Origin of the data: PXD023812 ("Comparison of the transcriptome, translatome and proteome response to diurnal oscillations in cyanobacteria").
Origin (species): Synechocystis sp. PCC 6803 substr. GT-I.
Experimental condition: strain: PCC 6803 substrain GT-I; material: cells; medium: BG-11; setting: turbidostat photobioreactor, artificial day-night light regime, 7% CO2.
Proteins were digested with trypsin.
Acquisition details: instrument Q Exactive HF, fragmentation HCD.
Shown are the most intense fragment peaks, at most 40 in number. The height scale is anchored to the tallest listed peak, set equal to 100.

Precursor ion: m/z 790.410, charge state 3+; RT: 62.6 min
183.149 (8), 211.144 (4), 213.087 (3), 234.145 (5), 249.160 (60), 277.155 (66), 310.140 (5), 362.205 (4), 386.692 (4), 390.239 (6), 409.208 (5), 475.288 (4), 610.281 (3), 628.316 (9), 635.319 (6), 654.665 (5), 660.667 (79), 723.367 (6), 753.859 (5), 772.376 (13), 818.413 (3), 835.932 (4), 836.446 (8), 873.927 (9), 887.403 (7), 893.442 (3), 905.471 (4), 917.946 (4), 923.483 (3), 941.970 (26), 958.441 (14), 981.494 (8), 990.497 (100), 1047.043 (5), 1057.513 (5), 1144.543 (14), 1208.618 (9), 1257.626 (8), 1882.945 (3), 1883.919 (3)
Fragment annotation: 234.15 y2, 362.21 y3, 475.29 y4, 635.32 y5, 772.38 y6, 386.69 y6++, 887.40 y7, 958.44 y8, 1057.51 y9, 1144.54 y10, 1257.63 y11, 835.93 y15++, 893.44 y16++, 1882.95 y17, 941.97 y17++, 990.50 y18++, 660.67 y18+++, 1047.04 y19++, 277.16 b2, 390.24 b3, 249.16 a2, 183.15 internal LP-CO, 211.14 internal LP, 213.09 internal PD, 310.14 internal PPD, 409.21 internal PPDV, 610.28 internal PPDVNS
Best hit: IYLPPDVNSLLSVADHC(cam)LQSK
Confidence: very high, 99%
Other contenders: nothing close
Molecular formula: C105H169N27O33S
Share of listed intensity explained: 86%
Bond coverage: 15 of 20
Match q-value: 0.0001
From protein: Probable phosphoketolase (slr0453, P74690)
Protein's organism: Synechocystis sp.
Residues the ladder does not order: I1-Y2, V7-L10, S20-K21